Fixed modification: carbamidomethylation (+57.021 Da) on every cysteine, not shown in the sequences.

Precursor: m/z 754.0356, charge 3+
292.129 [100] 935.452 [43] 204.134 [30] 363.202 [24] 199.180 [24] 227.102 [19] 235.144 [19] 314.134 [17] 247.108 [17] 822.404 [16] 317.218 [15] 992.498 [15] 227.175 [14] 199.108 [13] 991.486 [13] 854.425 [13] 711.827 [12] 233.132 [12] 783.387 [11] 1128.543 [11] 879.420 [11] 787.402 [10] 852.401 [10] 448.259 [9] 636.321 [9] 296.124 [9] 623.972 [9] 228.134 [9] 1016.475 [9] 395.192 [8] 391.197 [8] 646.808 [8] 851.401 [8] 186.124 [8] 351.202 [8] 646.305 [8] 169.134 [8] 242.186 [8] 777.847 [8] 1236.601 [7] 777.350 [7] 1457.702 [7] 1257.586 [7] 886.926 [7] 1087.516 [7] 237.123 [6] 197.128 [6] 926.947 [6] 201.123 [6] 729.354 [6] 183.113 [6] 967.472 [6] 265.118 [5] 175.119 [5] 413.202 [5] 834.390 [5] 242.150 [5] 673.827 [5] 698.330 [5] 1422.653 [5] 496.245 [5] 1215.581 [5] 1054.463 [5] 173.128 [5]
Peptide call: AGYVPESVSLEHHAFGMMLGK [0.99]
Formula: C101H154N26O29S2
Explained intensity: 59%
Backbone bonds with an ion: 14 of 20
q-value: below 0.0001
Protein: Arginine--tRNA ligase (argS, B6EI57)
Protein positions: 356-376
Species: Aliivibrio salmonicida
Observed mass: 2259.085 Da
Fragment assignments: b(3)+ at 292.129, y(17)++ at 935.452, y(2)+ at 204.134, a(4)+ at 363.202, int PE at 227.102, int PES at 314.134, y(15)++ at 822.404, y(3)+ at 317.218, int PE-CO at 199.108, y(9)+ at 991.486, y(8)+ at 854.425, y(7)+ at 783.387, y(10)+ at 1128.543, y(4)+ at 448.259, y(6)+ at 636.321, int PES-H2O at 296.124, b(4)+ at 391.197, y(2)-H2O+ at 186.124, int VP-CO at 169.134, y(13)+ at 1457.702, y(11)+ at 1257.586, y(16)++ at 886.926, int VP at 197.128, y(17)-NH3++ at 926.947, int SL at 201.123, y(13)++ at 729.354, int SL-H2O at 183.113, int VPES at 413.202, y(9)++ at 496.245, int SL-CO at 173.128

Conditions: organism=Aliivibrio salmonicida LFI1238. The proteins were cleaved with trypsin. The mass spectrometer used was Q Exactive, with HCD as the fragmentation method.